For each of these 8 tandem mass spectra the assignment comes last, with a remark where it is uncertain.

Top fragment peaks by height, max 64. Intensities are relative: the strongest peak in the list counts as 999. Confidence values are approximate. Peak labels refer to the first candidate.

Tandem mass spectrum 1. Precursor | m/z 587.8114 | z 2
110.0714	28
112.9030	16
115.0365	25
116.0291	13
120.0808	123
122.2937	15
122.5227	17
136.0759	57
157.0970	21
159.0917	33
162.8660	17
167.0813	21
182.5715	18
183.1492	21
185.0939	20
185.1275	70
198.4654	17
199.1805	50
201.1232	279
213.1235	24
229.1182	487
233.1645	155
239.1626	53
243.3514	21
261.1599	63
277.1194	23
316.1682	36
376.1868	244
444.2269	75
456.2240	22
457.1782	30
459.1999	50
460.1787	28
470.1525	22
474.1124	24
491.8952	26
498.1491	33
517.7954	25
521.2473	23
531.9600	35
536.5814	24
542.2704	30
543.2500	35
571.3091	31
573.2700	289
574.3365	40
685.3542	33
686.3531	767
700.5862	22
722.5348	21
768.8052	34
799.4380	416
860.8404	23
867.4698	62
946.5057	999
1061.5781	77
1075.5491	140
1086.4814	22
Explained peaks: 185.1275 (y1+), 316.1682 (y2+), 444.2269 (y3+), 573.2700 (y4+), 686.3531 (y5+), 799.4380 (y6+), 946.5057 (y7+), 1075.5491 (y8+), 229.1182 (b2+), 376.1868 (b3+), 201.1232 (a2+), 233.1645 (int(FI-CO)), 261.1599 (int(FI)), 277.1194 (int(EF)), 120.0808 (imm F)
Assignment: VEFILEQMR[Label:13C(6)15N(4)]
ID confidence: 99%
Theoretical neutral mass: 1173.6091 Da | Matched intensity: 77% | Backbone bonds with an ion: 8 of 8 | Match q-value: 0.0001

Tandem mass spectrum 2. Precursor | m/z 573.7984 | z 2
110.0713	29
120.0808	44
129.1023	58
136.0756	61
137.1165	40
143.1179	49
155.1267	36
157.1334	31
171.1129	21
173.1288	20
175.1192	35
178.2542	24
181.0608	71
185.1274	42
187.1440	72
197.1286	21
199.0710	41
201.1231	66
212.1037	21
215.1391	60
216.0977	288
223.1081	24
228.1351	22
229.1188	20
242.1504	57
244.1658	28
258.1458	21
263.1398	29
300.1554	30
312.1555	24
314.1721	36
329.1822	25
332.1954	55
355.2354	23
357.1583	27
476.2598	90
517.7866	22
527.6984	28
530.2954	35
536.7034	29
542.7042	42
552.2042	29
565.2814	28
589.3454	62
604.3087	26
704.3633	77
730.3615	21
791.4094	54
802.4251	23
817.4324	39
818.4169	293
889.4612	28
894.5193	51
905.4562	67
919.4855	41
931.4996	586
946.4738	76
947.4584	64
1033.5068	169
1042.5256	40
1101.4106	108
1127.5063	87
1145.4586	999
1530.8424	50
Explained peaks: 155.1267 (y1+), 476.2598 (y4+), 589.3454 (y5+), 704.3633 (y6+), 818.4169 (y7+), 931.4996 (y8+), 216.0977 (b2+), 329.1822 (b3+), 137.1165 (y1-H2O+), 1042.5256 (y9-NH3+), 199.0710 (b2-NH3+), 312.1555 (b3-NH3+), 565.2814 (p-NH3++), 120.0808 (imm F)
Assignment: SQLNDISSFK[Label:13C(6)15N(2)]
ID confidence: 99%
Theoretical neutral mass: 1145.5808 Da | Matched intensity: 35% | Backbone bonds with an ion: 6 of 9 | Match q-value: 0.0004

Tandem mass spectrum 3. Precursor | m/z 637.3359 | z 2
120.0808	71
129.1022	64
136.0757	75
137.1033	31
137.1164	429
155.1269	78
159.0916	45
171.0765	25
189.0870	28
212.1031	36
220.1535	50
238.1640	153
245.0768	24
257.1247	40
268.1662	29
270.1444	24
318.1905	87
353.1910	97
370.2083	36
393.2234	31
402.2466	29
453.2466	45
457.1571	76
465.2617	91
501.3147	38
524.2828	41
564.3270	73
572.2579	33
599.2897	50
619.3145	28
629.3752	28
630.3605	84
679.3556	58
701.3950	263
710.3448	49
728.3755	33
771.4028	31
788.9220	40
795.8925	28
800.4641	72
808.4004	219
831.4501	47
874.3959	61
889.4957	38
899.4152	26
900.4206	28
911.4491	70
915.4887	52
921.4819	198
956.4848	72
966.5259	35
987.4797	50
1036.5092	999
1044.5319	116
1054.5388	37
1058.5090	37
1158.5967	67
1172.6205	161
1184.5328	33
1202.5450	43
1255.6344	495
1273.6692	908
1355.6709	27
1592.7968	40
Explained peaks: 155.1269 (y1+), 318.1905 (y2+), 465.2617 (y3+), 564.3270 (y4+), 679.3556 (y5+), 808.4004 (y6+), 921.4819 (y7+), 1036.5092 (y8+), 1172.6205 (y9+), 238.1640 (b2+), 353.1910 (b3+), 710.3448 (b6+), 956.4848 (b8+), 137.1164 (y1-H2O+), 220.1535 (b2-H2O+), 1273.6692 (p+), 120.0808 (imm F), 136.0757 (imm Y)
Assignment: TK[Label:13C(6)15N(2)]DIEDVFYK[Label:13C(6)15N(2)]
ID confidence: 99%
Theoretical neutral mass: 1272.6573 Da | Matched intensity: 59% | Backbone bonds with an ion: 9 of 9 | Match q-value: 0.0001

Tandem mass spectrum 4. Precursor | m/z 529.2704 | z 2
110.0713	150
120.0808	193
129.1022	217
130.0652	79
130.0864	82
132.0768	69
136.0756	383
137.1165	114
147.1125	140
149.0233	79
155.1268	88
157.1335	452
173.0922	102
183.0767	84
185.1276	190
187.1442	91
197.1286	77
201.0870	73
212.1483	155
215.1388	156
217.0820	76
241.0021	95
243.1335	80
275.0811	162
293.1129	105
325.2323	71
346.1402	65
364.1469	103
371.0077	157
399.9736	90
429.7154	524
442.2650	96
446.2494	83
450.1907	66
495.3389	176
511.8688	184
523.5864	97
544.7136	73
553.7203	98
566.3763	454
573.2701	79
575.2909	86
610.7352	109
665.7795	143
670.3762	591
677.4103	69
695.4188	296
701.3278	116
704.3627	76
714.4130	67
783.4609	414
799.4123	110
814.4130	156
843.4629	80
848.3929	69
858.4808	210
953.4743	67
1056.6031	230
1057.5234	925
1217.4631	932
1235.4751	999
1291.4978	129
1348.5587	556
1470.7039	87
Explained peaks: 185.1276 (y1+), 442.2650 (y4+), 670.3762 (y6+), 783.4609 (y7+), 275.0811 (b2+)
Assignment: NC[Carbamidomethyl]IDITGVR[Label:13C(6)15N(4)]
ID confidence: 65%

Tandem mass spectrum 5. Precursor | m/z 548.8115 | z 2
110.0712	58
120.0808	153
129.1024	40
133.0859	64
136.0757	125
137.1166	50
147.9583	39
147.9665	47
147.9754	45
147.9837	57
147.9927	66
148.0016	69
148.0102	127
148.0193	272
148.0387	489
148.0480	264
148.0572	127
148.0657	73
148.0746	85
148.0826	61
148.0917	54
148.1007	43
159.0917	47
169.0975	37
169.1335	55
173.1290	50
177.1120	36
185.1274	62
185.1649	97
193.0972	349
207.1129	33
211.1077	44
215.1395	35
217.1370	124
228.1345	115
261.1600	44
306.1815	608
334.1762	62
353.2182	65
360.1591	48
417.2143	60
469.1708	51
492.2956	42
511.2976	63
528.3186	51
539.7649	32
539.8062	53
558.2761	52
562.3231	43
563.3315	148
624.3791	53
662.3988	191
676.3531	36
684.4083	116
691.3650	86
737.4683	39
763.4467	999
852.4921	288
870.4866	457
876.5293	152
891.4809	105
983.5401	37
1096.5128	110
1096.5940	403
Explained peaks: 511.2976 (y5+), 624.3791 (y6+), 737.4683 (y7+), 852.4921 (y8+), 983.5401 (y9+), 360.1591 (b3+), 137.1166 (y1-H2O+), 217.1370 (a2+), 539.8062 (p-H2O++)
Assignment: LMDLLGEGLK[Label:13C(6)15N(2)]
ID confidence: 80%

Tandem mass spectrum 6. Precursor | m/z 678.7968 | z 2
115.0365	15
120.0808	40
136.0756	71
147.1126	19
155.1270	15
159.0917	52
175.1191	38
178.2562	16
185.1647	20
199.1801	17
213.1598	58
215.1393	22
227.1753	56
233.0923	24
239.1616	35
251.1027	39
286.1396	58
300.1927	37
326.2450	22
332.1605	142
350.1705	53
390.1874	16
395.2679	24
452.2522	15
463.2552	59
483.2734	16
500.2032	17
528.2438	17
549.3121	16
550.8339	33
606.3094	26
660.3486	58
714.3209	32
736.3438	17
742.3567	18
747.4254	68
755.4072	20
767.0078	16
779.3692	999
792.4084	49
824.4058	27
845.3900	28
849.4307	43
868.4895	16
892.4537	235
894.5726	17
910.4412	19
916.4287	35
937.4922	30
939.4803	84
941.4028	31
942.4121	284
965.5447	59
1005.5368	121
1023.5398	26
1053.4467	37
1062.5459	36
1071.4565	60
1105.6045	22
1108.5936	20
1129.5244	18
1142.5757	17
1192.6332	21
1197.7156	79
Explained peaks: 155.1270 (y1+), 528.2438 (y4+), 714.3209 (y5+), 942.4121 (y7+), 1071.4565 (y8+), 286.1396 (b3+), 1053.4467 (y8-H2O+), 159.0917 (imm W)
Assignment: DGIEPMWEDEK[Label:13C(6)15N(2)]
ID confidence: 70%

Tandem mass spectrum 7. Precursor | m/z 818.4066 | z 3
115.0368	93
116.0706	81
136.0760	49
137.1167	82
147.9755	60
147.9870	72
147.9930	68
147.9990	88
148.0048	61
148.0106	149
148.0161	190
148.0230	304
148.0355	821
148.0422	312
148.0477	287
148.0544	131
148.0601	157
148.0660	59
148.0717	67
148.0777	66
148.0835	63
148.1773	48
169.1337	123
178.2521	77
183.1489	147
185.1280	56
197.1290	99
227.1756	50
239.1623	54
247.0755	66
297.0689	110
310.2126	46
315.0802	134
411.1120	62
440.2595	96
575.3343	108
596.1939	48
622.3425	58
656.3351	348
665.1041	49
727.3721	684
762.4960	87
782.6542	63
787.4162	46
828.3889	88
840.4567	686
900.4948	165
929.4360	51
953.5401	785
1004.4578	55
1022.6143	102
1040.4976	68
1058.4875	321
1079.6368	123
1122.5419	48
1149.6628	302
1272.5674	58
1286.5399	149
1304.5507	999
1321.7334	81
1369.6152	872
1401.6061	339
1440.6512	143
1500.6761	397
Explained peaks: 440.2595 (y4+), 656.3351 (y6+), 727.3721 (y7+), 840.4567 (y8+), 953.5401 (y9+), 1149.6628 (y11+), 575.3343 (y11++), 828.3889 (b7+), 929.4360 (b8+), 1058.4875 (b9+), 1304.5507 (b11+), 1401.6061 (b12+), 1500.6761 (b13+), 137.1167 (y1-H2O+), 1286.5399 (b11-H2O+), 183.1489 (a2+), 169.1337 (int(PV-CO)), 185.1280 (int(IA)), 197.1290 (int(PV)), 227.1756 (int(II)), 247.0755 (int(MD)), 310.2126 (int(PVI)), 136.0760 (imm Y)
Assignment: IPFYGSYTEMDPVIIASEGVEK[Label:13C(6)15N(2)]
ID confidence: 90%
Theoretical neutral mass: 2452.1963 Da | Matched intensity: 52% | Backbone bonds with an ion: 10 of 21 | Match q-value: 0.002

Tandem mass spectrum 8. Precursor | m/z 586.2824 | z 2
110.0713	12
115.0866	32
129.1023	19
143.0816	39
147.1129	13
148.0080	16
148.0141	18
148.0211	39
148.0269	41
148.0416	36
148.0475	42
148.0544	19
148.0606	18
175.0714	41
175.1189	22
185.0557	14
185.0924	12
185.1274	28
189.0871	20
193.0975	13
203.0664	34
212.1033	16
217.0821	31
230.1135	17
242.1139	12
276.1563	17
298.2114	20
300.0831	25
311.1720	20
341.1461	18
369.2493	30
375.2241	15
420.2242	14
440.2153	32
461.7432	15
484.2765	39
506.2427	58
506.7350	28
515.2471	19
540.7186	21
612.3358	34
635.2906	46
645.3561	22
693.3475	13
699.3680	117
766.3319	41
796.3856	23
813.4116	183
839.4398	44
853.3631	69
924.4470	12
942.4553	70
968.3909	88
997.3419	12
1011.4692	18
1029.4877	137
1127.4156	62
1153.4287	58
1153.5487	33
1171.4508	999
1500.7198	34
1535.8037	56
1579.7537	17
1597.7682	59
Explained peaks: 185.1274 (y1+), 298.2114 (y2+), 369.2493 (y3+), 484.2765 (y4+), 612.3358 (y5+), 699.3680 (y6+), 813.4116 (y7+), 942.4553 (y8+), 1029.4877 (y9+), 515.2471 (y9++), 143.0816 (b2+), 230.1135 (b3+), 796.3856 (y7-NH3+), 924.4470 (y8-H2O+), 1011.4692 (y9-H2O+), 506.2427 (y9-H2O++), 506.7350 (y9-NH3++), 212.1033 (b3-H2O+), 341.1461 (b4-H2O+), 115.0866 (a2+)
Assignment: AASENSQDALR[Label:13C(6)15N(4)]
ID confidence: 99%
Theoretical neutral mass: 1170.5504 Da | Matched intensity: 29% | Backbone bonds with an ion: 9 of 10 | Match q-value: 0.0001

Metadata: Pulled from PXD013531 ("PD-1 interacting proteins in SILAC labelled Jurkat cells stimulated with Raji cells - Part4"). Sample species: Homo sapiens. The proteins underwent trypsin digestion. MS instrument: Orbitrap Fusion Lumos. The peak lists were processed by MaxQuant, which moves fragments of known charge to their 1+ m/z.